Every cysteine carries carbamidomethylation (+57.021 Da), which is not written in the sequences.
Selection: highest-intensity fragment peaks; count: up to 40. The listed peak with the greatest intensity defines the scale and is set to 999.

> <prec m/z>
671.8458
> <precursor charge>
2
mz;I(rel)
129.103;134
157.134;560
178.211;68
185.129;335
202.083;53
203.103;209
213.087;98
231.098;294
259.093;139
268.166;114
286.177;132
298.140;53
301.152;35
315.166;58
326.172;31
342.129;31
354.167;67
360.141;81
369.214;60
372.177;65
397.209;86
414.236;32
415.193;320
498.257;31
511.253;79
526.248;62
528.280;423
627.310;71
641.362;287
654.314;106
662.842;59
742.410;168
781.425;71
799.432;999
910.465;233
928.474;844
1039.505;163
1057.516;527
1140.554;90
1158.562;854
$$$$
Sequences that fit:
- ALTEEGTLLD[-18.0106]GNK (prob. 0.85)
Mods: dehydration on D10; Precursor error: -0.4 ppm; Share of listed intensity explained: 91%; Cleavages seen: 8 of 12; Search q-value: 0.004; Protein match: Uncharacterized protein LOC113493678 isoform X1 (LOC113493678, A0A7E5VGM4); Species: Trichoplusia ni; Stretches of unproven order: A1-L2, D10-K13
Fragment annotation:
y(1)-H2O: 129.103
a(2): 157.134
b(2): 185.129
TE-CO internal: 203.103
TE-H2O internal: 213.087
TE internal: 231.098
EE internal: 259.093
b(3)-H2O: 268.166
b(3): 286.177
y(3)-NH3: 301.152
TEE-H2O internal: 342.129
TEE internal: 360.141
b(4)-H2O: 397.209
y(4): 415.193
y(5)-NH3: 511.253
b(5)-H2O: 526.248
y(5): 528.280
y(6): 641.362
precursor-H2O++: 662.842
y(7): 742.410
y(8)-H2O: 781.425
y(8): 799.432
y(9)-H2O: 910.465
y(9): 928.474
y(10)-H2O: 1039.505
y(10): 1057.516
y(11)-H2O: 1140.554
y(11): 1158.562

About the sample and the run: The study's record names Spodoptera frugiperda and Trichoplusia ni. The sample: strain: High Five; material: cells; extract: tryptic peptides, high pH reversed-phase prefractionated; method: MaxQuant Andromeda peak list, HCD FTMS. Digestion enzyme: trypsin. Fragment m/z values are singly charged equivalents where a charge could be assigned, and as recorded otherwise.